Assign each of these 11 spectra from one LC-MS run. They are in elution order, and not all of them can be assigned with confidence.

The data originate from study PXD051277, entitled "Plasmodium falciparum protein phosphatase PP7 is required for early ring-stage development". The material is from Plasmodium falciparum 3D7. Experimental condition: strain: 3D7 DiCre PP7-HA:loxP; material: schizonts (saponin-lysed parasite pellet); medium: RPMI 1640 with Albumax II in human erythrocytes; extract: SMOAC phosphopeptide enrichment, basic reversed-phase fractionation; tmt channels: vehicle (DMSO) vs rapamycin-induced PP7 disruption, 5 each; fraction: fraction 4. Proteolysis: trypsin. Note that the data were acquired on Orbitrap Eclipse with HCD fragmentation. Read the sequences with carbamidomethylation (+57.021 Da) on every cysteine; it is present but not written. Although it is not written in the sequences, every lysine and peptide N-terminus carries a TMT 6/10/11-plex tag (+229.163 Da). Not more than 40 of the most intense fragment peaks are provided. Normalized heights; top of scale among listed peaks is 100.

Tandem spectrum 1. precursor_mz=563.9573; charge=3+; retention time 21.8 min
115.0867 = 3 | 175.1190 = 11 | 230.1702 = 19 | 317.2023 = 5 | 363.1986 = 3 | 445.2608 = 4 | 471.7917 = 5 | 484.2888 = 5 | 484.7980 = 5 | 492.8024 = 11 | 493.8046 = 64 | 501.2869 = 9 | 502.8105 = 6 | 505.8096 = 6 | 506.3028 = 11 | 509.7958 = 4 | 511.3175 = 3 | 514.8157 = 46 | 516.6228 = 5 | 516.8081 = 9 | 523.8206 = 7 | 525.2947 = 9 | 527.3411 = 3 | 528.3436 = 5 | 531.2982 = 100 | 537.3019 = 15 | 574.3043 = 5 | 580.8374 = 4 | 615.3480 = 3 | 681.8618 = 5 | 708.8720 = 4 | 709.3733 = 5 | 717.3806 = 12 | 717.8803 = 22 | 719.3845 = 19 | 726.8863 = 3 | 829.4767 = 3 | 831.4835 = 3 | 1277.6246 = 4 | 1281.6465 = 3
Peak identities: 175.1190 y1 +R | 363.1986 y3 +TS | 317.2023 b1 +S | 445.2608 b2 +Q | 574.3043 b3 +E | 516.8081 b5++ +TK | 580.8374 b6++ +Q | 509.7958 y7-H3PO4++ | 615.3480 b7-H3PO4++ | 531.2982 parent-H3PO4+++ | 230.1702 tag ion
Candidate peptides:
1. SQETKQS[Phospho]TSR, 0.98
Mass error: +0.0 ppm; Bond coverage: 7 of 9; Precursor neutral mass: 1688.850 Da

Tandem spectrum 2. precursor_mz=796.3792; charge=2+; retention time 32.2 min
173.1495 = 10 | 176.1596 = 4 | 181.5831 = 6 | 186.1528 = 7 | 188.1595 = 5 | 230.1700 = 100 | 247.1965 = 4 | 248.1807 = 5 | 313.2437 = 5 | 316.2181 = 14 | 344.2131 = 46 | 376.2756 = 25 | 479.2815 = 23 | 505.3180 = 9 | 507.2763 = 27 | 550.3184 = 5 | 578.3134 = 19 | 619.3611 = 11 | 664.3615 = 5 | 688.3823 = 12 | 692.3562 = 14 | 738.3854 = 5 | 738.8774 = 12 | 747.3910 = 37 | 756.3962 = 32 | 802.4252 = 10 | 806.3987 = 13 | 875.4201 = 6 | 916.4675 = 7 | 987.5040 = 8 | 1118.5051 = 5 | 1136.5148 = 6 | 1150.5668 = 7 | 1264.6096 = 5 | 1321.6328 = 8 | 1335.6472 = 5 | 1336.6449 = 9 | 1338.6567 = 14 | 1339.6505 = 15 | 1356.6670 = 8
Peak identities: 376.2756 y1 +K | 505.3180 y2 +E | 619.3611 y3 +N | 344.2131 b1 +N | 507.2763 b2 +Y | 578.3134 b3 +A | 692.3562 b4 +N | 806.3987 b5 +N | 688.3823 y4-H3PO4 | 802.4252 y5-H3PO4 | 916.4675 y6-H3PO4 | 987.5040 y7-H3PO4 | 1150.5668 y8-H3PO4 | 875.4201 b6-H3PO4 | 1118.5051 b8-H3PO4 | 316.2181 a1 | 479.2815 a2 | 550.3184 a3 | 664.3615 a4 | 747.3910 parent-H3PO4++ | 230.1700 tag ion
Candidate peptides:
1. NYANNS[Phospho]NEK, 0.99
Mass error: -0.4 ppm; Bond coverage: 8 of 8; Precursor neutral mass: 1590.744 Da

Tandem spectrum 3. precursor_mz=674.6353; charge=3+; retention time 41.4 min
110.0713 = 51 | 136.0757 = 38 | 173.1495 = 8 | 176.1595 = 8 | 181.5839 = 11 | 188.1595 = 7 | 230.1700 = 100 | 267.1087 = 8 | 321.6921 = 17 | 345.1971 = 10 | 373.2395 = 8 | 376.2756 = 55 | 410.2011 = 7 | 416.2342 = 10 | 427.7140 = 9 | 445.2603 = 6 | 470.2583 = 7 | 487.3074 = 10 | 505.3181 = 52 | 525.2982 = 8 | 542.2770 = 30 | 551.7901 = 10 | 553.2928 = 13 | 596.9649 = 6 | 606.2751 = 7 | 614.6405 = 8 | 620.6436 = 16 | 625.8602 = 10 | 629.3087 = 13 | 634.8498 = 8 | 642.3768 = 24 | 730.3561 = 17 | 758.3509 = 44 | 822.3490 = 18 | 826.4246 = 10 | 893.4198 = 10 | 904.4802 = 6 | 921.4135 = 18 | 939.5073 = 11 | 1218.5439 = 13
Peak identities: 376.2756 y1 +K | 505.3181 y2 +E | 642.3768 y3 +H | 321.6921 y3++ | 606.2751 b3 +M[Oxidation]ND | 822.3490 b5 +SE | 487.3074 y2-H2O | 826.4246 y5-H3PO4 | 939.5073 y6-H3PO4 | 470.2583 y6-H3PO4++ | 551.7901 y7-H3PO4++ | 542.2770 b3-CH4SO | 629.3087 b4-CH4SO | 758.3509 b5-CH4SO | 921.4135 b6-CH4SO | 267.1087 internal HE | 110.0713 H immonium | 136.0757 Y immonium | 230.1700 tag ion
Candidate peptides:
1. M[Oxidation]NDSEYIS[Phospho]DHEK, 0.99
Mass error: -0.7 ppm; Bond coverage: 5 of 11; Precursor neutral mass: 2020.884 Da

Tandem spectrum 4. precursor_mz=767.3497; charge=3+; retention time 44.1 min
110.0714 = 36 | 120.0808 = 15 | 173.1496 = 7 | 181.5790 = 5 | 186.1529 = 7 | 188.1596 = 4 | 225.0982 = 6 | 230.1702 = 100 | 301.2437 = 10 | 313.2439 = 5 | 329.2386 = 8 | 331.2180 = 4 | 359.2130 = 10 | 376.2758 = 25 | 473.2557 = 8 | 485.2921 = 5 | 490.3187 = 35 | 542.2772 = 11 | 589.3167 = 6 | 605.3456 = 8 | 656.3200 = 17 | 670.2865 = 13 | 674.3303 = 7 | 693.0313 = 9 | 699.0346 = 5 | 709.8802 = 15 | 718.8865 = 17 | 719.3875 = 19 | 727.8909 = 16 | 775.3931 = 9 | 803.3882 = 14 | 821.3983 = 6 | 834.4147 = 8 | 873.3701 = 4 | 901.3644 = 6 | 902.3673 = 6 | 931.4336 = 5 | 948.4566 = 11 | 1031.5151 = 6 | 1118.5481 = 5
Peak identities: 376.2758 y1 +K | 490.3187 y2 +N | 605.3456 y3 +D | 719.3875 y4 +N | 834.4147 y5 +D | 948.4566 y6 +N | 359.2130 b1 +E | 473.2557 b2 +N | 674.3303 b4 +SN | 821.3983 b5 +F | 931.4336 y6-NH3 | 542.2772 b3-H2O | 656.3200 b4-H2O | 803.3882 b5-H2O | 331.2180 a1 | 110.0714 H immonium | 120.0808 F immonium | 230.1702 tag ion
Candidate peptides:
1. ENSNFINS[Phospho]HNDNDNK, 0.60
2. ENS[Phospho]NFINSHNDNDNK, 0.35
Precursor neutral mass: 2299.027 Da

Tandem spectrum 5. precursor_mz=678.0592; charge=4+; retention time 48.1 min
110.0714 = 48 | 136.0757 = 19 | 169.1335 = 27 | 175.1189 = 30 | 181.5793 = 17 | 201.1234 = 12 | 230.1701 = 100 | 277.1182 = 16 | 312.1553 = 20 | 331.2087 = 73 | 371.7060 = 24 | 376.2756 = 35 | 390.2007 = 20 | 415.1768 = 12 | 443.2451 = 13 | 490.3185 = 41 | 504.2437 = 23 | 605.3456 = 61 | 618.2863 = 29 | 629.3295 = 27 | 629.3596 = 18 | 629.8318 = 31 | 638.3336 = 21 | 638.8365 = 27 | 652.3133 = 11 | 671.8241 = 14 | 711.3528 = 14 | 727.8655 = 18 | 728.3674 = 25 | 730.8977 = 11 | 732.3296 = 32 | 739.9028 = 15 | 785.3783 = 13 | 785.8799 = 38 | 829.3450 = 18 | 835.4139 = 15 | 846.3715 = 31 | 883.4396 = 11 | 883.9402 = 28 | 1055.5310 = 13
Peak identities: 175.1189 y1 +R | 331.2087 y3 +GV | 711.3528 y6 +HQD | 390.2007 b1 +C | 504.2437 b2 +N | 618.2863 b3 +N | 732.3296 b4 +N | 846.3715 b5 +N | 727.8655 y13-H3PO4++ | 785.3783 y14-H3PO4++ | 883.4396 y16-H3PO4++ | 829.3450 b5-NH3 | 312.1553 internal PVD | 110.0714 H immonium | 230.1701 tag ion | 728.3674 y13-H3PO4++ isotope
Candidate peptides:
1. CNNNNPVDINGS[Phospho]FSRHQDGVR, 0.55
2. CNNNNPVDINGSFS[Phospho]RHQDGVR, 0.40
Precursor neutral mass: 2708.208 Da

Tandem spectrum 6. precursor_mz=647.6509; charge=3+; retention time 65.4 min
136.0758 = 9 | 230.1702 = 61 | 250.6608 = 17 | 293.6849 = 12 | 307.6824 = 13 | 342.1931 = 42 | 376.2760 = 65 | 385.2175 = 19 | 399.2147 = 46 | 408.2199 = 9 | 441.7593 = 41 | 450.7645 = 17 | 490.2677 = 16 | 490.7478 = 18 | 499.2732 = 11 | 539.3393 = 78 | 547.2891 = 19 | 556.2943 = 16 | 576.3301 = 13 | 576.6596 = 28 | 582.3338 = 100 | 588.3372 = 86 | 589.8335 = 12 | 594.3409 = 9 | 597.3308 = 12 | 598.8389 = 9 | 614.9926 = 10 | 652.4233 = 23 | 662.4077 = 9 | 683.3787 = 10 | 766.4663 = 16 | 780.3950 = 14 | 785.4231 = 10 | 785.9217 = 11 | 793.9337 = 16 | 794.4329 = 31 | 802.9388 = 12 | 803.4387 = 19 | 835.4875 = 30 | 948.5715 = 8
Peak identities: 376.2760 y1 +K | 539.3393 y2 +Y | 652.4233 y3 +L | 766.4663 y4 +N | 250.6608 b2++ +NR | 307.6824 b3++ +N | 835.4875 y5-H3PO4 | 948.5715 y6-H3PO4 | 597.3308 b3-NH3 | 683.3787 b4-H3PO4 | 342.1931 b4-H3PO4++ | 399.2147 b5-H3PO4++ | 614.9926 parent-H3PO4+++ | 136.0758 Y immonium | 230.1702 tag ion
Candidate peptides:
1. NRNS[Phospho]NIS[Phospho]NLYK, 0.99
Mass error: -0.8 ppm; Bond coverage: 6 of 10; Precursor neutral mass: 1939.931 Da

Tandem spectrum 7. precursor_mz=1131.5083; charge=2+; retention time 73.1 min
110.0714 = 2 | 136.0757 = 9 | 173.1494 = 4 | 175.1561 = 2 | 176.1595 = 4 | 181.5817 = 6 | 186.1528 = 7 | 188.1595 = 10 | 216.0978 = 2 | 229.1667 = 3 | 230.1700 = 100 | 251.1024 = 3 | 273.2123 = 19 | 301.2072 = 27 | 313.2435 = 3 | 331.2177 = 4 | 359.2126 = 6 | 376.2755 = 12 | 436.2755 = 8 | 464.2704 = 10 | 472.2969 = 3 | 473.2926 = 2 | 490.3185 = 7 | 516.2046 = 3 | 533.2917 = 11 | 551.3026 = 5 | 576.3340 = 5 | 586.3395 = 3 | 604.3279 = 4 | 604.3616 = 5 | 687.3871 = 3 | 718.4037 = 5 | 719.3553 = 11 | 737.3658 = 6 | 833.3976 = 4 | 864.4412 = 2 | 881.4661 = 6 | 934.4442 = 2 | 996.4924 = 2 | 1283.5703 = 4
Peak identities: 376.2755 y1 +K | 490.3185 y2 +N | 604.3616 y3 +N | 718.4037 y4 +N | 881.4661 y5 +Y | 996.4924 y6 +D | 301.2072 b1 +A | 464.2704 b2 +Y | 551.3026 b3 +S | 737.3658 b5 +AD | 473.2926 y2-NH3 | 864.4412 y5-NH3 | 533.2917 b3-H2O | 604.3279 b4-H2O | 719.3553 b5-H2O | 833.3976 b6-H2O | 934.4442 b7-H3PO4 | 1283.5703 b10-H3PO4 | 273.2123 a1 | 436.2755 a2 | 251.1024 internal YS | 136.0757 Y immonium | 230.1700 tag ion
Candidate peptides:
1. AYSADNT[Phospho]SFDYNNNK, 0.55
2. AYSADNTS[Phospho]FDYNNNK, 0.25
3. AYS[Phospho]ADNTSFDYNNNK, 0.15
Precursor neutral mass: 2261.002 Da

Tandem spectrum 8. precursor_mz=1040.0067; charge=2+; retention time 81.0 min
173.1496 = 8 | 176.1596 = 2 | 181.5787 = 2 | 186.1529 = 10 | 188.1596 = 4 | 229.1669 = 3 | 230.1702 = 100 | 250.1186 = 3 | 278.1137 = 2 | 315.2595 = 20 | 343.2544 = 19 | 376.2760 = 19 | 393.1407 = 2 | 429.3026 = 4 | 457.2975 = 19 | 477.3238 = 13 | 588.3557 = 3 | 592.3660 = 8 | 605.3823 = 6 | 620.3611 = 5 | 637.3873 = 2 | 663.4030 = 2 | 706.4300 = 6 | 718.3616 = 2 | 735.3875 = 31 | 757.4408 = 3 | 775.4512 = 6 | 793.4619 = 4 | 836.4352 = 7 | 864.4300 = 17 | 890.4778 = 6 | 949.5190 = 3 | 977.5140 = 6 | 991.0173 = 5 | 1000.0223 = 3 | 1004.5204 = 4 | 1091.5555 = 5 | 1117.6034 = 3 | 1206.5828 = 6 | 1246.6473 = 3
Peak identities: 376.2760 y1 +K | 477.3238 y2 +T | 605.3823 y3 +Q | 706.4300 y4 +T | 343.2544 b1 +I | 457.2975 b2 +N | 620.3611 b3 +Y | 735.3875 b4 +D | 864.4300 b5 +E | 977.5140 b6 +L | 1091.5555 b7 +N | 1206.5828 b8 +D | 588.3557 y3-NH3 | 775.4512 y5-H3PO4 | 890.4778 y6-H3PO4 | 1004.5204 y7-H3PO4 | 1117.6034 y8-H3PO4 | 1246.6473 y9-H3PO4 | 718.3616 b4-NH3 | 315.2595 a1 | 429.3026 a2 | 592.3660 a3 | 836.4352 a5 | 949.5190 a6 | 991.0173 parent-H3PO4++ | 250.1186 internal NY-CO | 278.1137 internal NY | 393.1407 internal NYD | 230.1702 tag ion
Candidate peptides:
1. INYDELNDS[Phospho]TQTK, 0.98
Mass error: +0.7 ppm; Bond coverage: 12 of 12; Precursor neutral mass: 2077.999 Da

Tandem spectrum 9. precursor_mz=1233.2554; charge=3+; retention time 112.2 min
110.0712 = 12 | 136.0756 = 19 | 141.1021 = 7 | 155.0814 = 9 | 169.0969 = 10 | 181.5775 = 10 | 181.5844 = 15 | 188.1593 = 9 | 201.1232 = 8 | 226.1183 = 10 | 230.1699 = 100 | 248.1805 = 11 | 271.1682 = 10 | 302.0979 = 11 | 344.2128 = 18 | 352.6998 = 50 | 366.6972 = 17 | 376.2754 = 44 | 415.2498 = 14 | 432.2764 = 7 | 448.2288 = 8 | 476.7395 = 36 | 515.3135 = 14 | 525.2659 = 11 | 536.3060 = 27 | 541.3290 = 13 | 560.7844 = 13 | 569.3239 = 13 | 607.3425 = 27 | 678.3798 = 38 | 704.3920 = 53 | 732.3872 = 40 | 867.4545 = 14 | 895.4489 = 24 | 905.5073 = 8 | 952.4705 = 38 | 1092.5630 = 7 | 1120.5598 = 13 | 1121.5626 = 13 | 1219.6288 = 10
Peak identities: 376.2754 y1 +K | 536.3060 y2 +C | 607.3425 y3 +A | 678.3798 y4 +A | 905.5073 y6 +NI | 344.2128 b1 +N | 415.2498 b2 +A | 569.3239 b4-CH4SO | 732.3872 b5-CH4SO | 226.1183 internal GPA | 136.0756 Y immonium | 230.1699 tag ion
Candidate peptides:
1. NAM[Oxidation]AYY[Phospho]GPAVVTANGELDIEASTENIAACK, 0.30
2. NAM[Oxidation]AY[Phospho]YGPAVVTANGELDIEASTENIAACK, 0.25
Precursor neutral mass: 3696.744 Da

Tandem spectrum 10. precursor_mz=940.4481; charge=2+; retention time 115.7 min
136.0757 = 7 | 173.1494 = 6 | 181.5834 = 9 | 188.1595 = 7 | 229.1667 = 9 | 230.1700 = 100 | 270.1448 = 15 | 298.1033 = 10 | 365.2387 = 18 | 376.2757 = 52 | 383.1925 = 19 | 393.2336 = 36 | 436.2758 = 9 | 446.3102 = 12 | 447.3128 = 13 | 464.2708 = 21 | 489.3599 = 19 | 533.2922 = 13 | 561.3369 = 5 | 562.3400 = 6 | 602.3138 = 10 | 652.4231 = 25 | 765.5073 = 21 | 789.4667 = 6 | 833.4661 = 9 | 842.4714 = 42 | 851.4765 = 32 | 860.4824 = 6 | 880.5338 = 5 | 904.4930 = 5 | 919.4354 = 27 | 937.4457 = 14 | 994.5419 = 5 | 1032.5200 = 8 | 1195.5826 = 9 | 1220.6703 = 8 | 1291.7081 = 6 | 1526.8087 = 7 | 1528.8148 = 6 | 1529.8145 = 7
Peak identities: 376.2757 y1 +K | 489.3599 y2 +I | 652.4231 y3 +Y | 765.5073 y4 +I | 880.5338 y5 +D | 393.2336 b1 +Y | 464.2708 b2 +A | 533.2922 b3-H3PO4 | 365.2387 a1 | 436.2758 a2 | 136.0757 Y immonium | 230.1700 tag ion
Candidate peptides:
1. YAS[Phospho]S[Phospho]TTDIYIK, 0.45
2. YAS[Phospho]ST[Phospho]TDIYIK, 0.25
3. YAS[Phospho]STT[Phospho]DIYIK, 0.20
Precursor neutral mass: 1878.882 Da

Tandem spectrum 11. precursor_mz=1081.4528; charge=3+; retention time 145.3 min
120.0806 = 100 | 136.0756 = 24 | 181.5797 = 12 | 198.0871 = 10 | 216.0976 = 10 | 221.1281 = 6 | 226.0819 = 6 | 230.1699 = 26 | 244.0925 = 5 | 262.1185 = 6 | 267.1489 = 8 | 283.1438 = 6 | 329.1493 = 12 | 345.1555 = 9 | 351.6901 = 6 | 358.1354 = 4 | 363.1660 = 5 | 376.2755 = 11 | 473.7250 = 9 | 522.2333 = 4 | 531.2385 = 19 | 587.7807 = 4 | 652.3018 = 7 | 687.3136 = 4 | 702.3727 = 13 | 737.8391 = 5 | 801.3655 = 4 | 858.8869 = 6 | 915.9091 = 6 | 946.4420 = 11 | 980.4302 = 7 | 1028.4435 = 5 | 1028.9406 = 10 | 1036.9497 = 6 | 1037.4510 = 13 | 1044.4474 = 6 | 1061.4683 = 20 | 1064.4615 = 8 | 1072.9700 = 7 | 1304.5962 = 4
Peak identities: 329.1493 y2 +FY | 702.3727 b4 | 351.6901 b4++ | 946.4420 b6 +ED | 473.7250 b6++ | 1061.4683 b7 +D | 531.2385 b7++ | 587.7807 b8++ +L | 652.3018 b9++ +E | 1044.4474 b7-NH3 | 522.2333 b7-H2O++ | 801.3655 b12-H3PO4++ | 1036.9497 b16-H3PO4++ | 198.0871 internal NT-H2O | 216.0976 internal NT | 226.0819 internal NE-H2O | 244.0925 internal NE | 262.1185 internal FN | 345.1555 internal FNT-H2O | 358.1354 internal NNE | 363.1660 internal FNT | 120.0806 F immonium | 136.0756 Y immonium | 230.1699 tag ion | 1037.4510 b16-H3PO4++ isotope
Candidate peptides:
1. SRNDEDDLES[Phospho]TQNNENAYFNTFFY, 0.45
2. SRNDEDDLEST[Phospho]QNNENAYFNTFFY, 0.40
Precursor neutral mass: 3241.337 Da